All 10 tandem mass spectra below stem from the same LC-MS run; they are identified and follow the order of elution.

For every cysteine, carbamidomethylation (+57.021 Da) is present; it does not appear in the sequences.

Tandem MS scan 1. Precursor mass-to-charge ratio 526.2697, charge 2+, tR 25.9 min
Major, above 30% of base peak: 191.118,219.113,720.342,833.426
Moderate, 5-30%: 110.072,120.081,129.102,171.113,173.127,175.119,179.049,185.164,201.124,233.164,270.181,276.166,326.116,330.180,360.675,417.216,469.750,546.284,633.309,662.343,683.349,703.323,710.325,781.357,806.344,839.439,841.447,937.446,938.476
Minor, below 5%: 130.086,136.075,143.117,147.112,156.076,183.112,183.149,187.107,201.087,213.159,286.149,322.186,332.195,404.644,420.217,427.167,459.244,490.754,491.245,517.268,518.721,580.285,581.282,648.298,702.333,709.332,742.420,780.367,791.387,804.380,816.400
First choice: AFISSSHFR
Confidence: high, 99%
Mods: none; Precursor error: +0.2 ppm; Explained intensity: 60%
Annotated peaks:
y1 175.119
y2 322.186
y3 459.244
y4 546.284
y5 633.309
y6 720.342
y6(2+) 360.675
y7 833.426
y7(2+) 417.216
y8(2+) 490.754
b2 219.113
b3 332.195
y6-H2O 702.333
y6-NH3 703.323
y7-NH3 816.400
a2 191.118
parent-H2O(2+) 517.268
IS-CO internal 173.127
IS-H2O internal 183.112
IS internal 201.124
immonium H 110.072
immonium F 120.081

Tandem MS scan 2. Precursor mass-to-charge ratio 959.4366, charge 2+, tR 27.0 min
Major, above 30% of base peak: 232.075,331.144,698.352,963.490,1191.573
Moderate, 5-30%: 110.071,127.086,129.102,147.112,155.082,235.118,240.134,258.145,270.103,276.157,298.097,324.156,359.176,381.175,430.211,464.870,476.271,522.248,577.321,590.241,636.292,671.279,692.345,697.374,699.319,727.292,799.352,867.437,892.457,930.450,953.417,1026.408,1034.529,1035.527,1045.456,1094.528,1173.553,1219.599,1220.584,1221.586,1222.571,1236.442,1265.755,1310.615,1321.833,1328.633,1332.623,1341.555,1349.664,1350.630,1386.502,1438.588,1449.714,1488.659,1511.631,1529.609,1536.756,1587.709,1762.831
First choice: ACVVCHPSDSLDTSIEK
Confidence: high, 99%
Mods: only the fixed ones; Precursor error: -1.1 ppm; Explained intensity: 53%
Annotated peaks:
y1 147.112
y2 276.157
y4 476.271
y5 577.321
y6 692.345
y8 892.457
y10 1094.528
y11 1191.573
y12 1328.633
y13 1488.659
y14 1587.709
b2 232.075
b3 331.144
b4 430.211
b5 590.241
b6 727.292
b9 1026.408
b12 1341.555
b12(2+) 671.279
y1-H2O 129.102
y2-H2O 258.145
y11-H2O 1173.553
y12-H2O 1310.615
b14-H2O 1511.631
HP internal 235.118
CH-CO internal 270.103
CH internal 298.097
CVV internal 359.176
immonium H 110.071

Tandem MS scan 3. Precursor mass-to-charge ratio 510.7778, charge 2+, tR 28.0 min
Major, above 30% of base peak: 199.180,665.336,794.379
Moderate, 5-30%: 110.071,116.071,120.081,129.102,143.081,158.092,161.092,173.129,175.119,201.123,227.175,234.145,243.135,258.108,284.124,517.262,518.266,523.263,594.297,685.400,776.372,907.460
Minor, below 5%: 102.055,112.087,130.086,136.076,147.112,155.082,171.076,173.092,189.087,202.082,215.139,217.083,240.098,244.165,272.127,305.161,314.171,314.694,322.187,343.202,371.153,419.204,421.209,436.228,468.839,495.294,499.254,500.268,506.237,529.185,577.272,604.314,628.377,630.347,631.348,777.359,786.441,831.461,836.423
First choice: IIEAASNFR
Confidence: high, 99%
Mods: none; Precursor error: +1.0 ppm; Explained intensity: 63%
Annotated peaks:
y1 175.119
y2 322.187
y3 436.228
y4 523.263
y5 594.297
y6 665.336
y7 794.379
y8 907.460
b2 227.175
y1-NH3 158.092
y2-NH3 305.161
y3-NH3 419.204
y4-NH3 506.237
y5-NH3 577.272
y7-H2O 776.372
y7-NH3 777.359
a2 199.180
AA internal 143.081
SN internal 202.082
IE-CO internal 215.139
IE internal 243.135
IEA internal 314.171
immonium E 102.055
immonium R-NH3 112.087
immonium F 120.081

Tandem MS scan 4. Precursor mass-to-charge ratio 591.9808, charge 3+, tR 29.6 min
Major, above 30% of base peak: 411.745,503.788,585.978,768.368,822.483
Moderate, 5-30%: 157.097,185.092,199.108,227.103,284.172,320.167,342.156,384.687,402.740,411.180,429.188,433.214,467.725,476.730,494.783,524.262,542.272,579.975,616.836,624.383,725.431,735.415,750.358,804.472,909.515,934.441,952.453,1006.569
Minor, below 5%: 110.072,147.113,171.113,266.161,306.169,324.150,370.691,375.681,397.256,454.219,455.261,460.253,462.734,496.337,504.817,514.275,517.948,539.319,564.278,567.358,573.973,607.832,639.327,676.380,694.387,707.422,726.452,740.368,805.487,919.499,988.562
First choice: GFHSLPEPSPTGAVIHK
Confidence: high, 99%
Mods: none; Precursor error: -0.2 ppm; Explained intensity: 91%
Annotated peaks:
y1 147.113
y2 284.172
y3 397.256
y5 567.358
y6 624.383
y7 725.431
y8 822.483
y8(2+) 411.745
y9 909.515
y9(2+) 455.261
y10 1006.569
y10(2+) 503.788
y12(2+) 616.836
b3 342.156
b4 429.188
b5 542.272
b6 639.327
b6(2+) 320.167
b7 768.368
b7(2+) 384.687
b8(2+) 433.214
b9 952.453
b9(2+) 476.730
y2-H2O 266.161
y7-H2O 707.422
y8-H2O 804.472
y8-H2O(2+) 402.740
y10-H2O 988.562
y10-H2O(2+) 494.783
y12-H2O(2+) 607.832
b4-H2O 411.180
b5-H2O 524.262
b7-H2O 750.358
b7-H2O(2+) 375.681
b9-H2O 934.441
b9-H2O(2+) 467.725
a5 514.275
a7 740.368
parent-H2O(3+) 585.978
PS-CO internal 157.097
AV internal 171.113
PS internal 185.092
PT internal 199.108
PE internal 227.103
PTGAVI internal 539.319
immonium H 110.072

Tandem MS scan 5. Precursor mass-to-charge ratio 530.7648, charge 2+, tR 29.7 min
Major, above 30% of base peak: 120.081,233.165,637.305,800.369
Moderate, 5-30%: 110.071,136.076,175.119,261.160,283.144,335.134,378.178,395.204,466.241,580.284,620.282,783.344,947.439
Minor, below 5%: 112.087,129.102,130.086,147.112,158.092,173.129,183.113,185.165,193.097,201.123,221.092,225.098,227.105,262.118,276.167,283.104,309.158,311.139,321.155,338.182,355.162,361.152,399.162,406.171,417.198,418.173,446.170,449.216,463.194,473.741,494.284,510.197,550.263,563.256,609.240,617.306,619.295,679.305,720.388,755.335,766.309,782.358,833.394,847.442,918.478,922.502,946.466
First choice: LFYGNAGYR
Confidence: high, 99%
Mods: none; Precursor error: +1.2 ppm; Explained intensity: 83%
Annotated peaks:
y1 175.119
y2 338.182
y3 395.204
y4 466.241
y5 580.284
y6 637.305
y7 800.369
y8 947.439
b2 261.160
y1-NH3 158.092
y2-NH3 321.155
y3-NH3 378.178
y4-NH3 449.216
y5-NH3 563.256
y6-NH3 620.282
y7-NH3 783.344
a2 233.165
YG-CO internal 193.097
YG internal 221.092
FY-CO internal 283.144
FY internal 311.139
YGN internal 335.134
YGNA internal 406.171
immonium R-NH3 112.087
immonium F 120.081
immonium Y 136.076

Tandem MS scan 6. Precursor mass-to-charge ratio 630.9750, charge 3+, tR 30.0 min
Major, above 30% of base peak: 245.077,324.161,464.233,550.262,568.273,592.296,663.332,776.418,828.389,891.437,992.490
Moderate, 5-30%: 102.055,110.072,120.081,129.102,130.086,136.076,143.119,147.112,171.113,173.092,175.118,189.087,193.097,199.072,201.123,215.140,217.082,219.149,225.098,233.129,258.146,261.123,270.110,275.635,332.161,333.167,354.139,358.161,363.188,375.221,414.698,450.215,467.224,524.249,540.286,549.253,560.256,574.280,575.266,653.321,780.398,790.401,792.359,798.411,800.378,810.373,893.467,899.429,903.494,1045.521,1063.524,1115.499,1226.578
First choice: HSEITPYATDLAQTSEK
Confidence: high, 99%
Mods: none; Precursor error: +1.3 ppm; Explained intensity: 79%
Annotated peaks:
y1 147.112
y3 363.188
y4 464.233
y5 592.296
y6 663.332
y7 776.418
y8 891.437
y9 992.490
y10 1063.524
y11 1226.578
b2 225.098
b3 354.139
b4 467.224
b5 568.273
b6(2+) 333.167
b7 828.389
b7(2+) 414.698
b8 899.429
b8(2+) 450.215
b10 1115.499
y1-H2O 129.102
y1-NH3 130.086
y2-H2O 258.146
y3-H2O(2+) 173.092
y5-H2O 574.280
y5-NH3 575.266
y10-H2O 1045.521
y12-H2O(2+) 653.321
b5-H2O 550.262
b5-H2O(2+) 275.635
b6-H2O(2+) 324.161
b7-H2O 810.373
b10-H2O(2+) 549.253
TS internal 189.087
SE-H2O internal 199.072
IT internal 215.140
SE internal 217.082
PY-CO internal 233.129
PY internal 261.123
PYA internal 332.161
immonium E 102.055
immonium H 110.072
immonium Y 136.076

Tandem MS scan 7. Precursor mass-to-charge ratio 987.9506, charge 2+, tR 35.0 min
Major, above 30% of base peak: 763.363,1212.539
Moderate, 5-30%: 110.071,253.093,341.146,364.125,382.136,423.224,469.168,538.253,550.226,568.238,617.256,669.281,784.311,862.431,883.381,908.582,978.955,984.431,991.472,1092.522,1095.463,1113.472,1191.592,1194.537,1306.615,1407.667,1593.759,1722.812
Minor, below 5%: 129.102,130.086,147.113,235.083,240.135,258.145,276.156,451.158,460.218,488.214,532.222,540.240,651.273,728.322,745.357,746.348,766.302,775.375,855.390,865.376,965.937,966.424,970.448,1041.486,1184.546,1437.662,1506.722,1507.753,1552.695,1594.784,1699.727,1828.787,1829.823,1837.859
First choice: HDESVTDVTEVPQDFEK
Confidence: high, 99%
Mods: none; Precursor error: +0.6 ppm; Explained intensity: 93%
Annotated peaks:
y1 147.113
y2 276.156
y3 423.224
y4 538.253
y6 763.363
y7 862.431
y8 991.472
y9 1092.522
y10 1191.592
y11 1306.615
y12 1407.667
y13 1506.722
y14 1593.759
y15 1722.812
b2 253.093
b3 382.136
b4 469.168
b5 568.238
b6 669.281
b7 784.311
b8 883.381
b9 984.431
b10 1113.472
b11 1212.539
b13 1437.662
b16 1828.787
y1-H2O 129.102
y1-NH3 130.086
y2-H2O 258.145
y6-H2O 745.357
b2-H2O 235.083
b3-H2O 364.125
b4-H2O 451.158
b5-H2O 550.226
b6-H2O 651.273
b7-H2O 766.302
b8-H2O 865.376
b9-H2O 966.424
b10-H2O 1095.463
b11-H2O 1194.537
a5 540.240
a8 855.390
a11 1184.546
parent-H2O(2+) 978.955
PQD internal 341.146
PQDF internal 488.214
PQDFE internal 617.256
immonium H 110.071

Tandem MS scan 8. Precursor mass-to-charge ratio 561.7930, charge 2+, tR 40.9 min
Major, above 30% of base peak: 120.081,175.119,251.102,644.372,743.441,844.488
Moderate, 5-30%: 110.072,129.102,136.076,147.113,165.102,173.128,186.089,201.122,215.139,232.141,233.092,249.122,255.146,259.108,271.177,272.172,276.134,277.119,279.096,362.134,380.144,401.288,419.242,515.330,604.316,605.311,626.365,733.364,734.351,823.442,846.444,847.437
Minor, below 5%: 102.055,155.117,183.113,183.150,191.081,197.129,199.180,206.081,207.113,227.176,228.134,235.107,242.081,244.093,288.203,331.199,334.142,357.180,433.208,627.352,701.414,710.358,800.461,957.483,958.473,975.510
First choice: DYTVENLIR
Confidence: high, 99%
Mods: none; Precursor error: -0.2 ppm; Explained intensity: 56%
Annotated peaks:
y1 175.119
y2 288.203
y3 401.288
y4 515.330
y5 644.372
y6 743.441
y7 844.488
b2 279.096
b3 380.144
y2-NH3 271.177
y5-H2O 626.365
y5-NH3 627.352
b3-H2O 362.134
a2 251.102
TV-CO internal 173.128
TV-H2O internal 183.113
LI-CO internal 199.180
TV internal 201.122
LI internal 227.176
NL internal 228.134
EN internal 244.093
ENL internal 357.180
immonium E 102.055
immonium Y 136.076

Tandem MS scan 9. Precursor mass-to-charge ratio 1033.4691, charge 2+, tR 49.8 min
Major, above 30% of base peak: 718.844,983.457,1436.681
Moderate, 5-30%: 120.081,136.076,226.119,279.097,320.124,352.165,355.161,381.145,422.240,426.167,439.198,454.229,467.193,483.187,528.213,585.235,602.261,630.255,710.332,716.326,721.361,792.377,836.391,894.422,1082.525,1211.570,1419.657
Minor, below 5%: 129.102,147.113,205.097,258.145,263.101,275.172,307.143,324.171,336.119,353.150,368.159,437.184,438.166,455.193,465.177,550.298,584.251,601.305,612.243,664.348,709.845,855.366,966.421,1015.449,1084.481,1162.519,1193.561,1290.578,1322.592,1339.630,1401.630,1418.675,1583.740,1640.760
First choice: YDFGFPQEVFDGNQFQK
Confidence: high, 99%
Mods: none; Precursor error: +0.9 ppm; Explained intensity: 88%
Annotated peaks:
y1 147.113
y2 275.172
y3 422.240
y4 550.298
y6 721.361
y7 836.391
y8 983.457
y9 1082.525
y10 1211.570
y11 1339.630
y12 1436.681
y12(2+) 718.844
y13 1583.740
y13(2+) 792.377
y14 1640.760
y15(2+) 894.422
b2 279.097
b3 426.167
b4 483.187
b5 630.255
b7 855.366
y1-H2O 129.102
y2-NH3 258.145
y10-H2O 1193.561
y11-NH3 1322.592
y12-H2O 1418.675
y12-NH3 1419.657
y12-H2O(2+) 709.845
y12-NH3(2+) 710.332
b4-H2O 465.177
b5-H2O 612.243
a4 455.193
a5 602.261
FG internal 205.097
PQ internal 226.119
DF internal 263.101
DFG internal 320.124
FGF internal 352.165
PQE internal 355.161
PQEV internal 454.229
DFGF internal 467.193
PQEVFD internal 716.326
immonium F 120.081
immonium Y 136.076

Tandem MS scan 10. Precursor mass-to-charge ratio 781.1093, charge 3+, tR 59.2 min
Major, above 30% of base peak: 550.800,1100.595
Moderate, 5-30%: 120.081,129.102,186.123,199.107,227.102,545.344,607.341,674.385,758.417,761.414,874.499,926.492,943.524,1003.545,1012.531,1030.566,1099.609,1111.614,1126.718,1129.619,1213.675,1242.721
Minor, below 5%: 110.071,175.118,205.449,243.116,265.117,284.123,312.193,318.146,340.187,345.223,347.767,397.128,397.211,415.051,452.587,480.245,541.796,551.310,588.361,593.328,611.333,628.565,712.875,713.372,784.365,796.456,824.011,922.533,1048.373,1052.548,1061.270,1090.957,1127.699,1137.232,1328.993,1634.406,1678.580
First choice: GKPGELTLFSVLPELSQSLGLR
Confidence: fairly high, 90%
Mods: none; Precursor error: +0.3 ppm; Explained intensity: 26%
Annotated peaks:
y1 175.118
y3 345.223
y5 545.344
y10 1099.609
b2 186.123
b8 796.456
b9 943.524
b10 1030.566
b11 1129.619
b12 1242.721
y10-NH3(2+) 541.796
b9-NH3 926.492
b10-H2O 1012.531
b11-H2O 1111.614
PGE internal 284.123
LPE internal 340.187
immonium F 120.081

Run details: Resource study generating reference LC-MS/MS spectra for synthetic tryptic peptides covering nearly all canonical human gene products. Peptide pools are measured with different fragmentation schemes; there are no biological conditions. Recorded for this sample: run type: standard. Fragmentation type: HCD. Origin: chemical peptide synthesis.